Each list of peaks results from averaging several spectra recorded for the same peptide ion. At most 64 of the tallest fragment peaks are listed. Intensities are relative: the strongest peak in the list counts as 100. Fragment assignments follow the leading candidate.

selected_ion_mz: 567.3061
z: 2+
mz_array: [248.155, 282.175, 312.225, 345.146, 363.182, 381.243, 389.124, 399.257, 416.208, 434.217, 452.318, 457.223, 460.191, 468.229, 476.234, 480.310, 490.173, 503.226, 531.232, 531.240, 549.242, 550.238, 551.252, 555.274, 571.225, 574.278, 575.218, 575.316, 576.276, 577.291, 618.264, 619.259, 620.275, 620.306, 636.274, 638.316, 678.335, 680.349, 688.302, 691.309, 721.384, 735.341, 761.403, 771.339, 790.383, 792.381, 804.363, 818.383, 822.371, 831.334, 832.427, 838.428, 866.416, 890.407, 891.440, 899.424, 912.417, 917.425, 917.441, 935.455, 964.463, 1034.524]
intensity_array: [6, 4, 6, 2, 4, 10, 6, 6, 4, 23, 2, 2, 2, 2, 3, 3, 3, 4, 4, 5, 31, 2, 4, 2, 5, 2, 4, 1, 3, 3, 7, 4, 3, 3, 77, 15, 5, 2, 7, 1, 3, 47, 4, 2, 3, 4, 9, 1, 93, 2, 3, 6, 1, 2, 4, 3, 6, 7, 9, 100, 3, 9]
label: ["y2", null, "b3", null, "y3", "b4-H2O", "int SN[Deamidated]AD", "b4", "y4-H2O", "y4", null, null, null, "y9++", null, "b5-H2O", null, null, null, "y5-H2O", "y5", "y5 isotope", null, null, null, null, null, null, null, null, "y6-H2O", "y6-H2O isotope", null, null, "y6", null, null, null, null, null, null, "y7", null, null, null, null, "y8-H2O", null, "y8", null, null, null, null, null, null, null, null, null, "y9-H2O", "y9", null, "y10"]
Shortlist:
1. VVLSVSN[Deamidated]ADTK 99%
Modifications: deamidation on N7
Order not fixed by the main ion series: T10-K11

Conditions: Sample species: Zea mays. Note that fragmentation was by CID.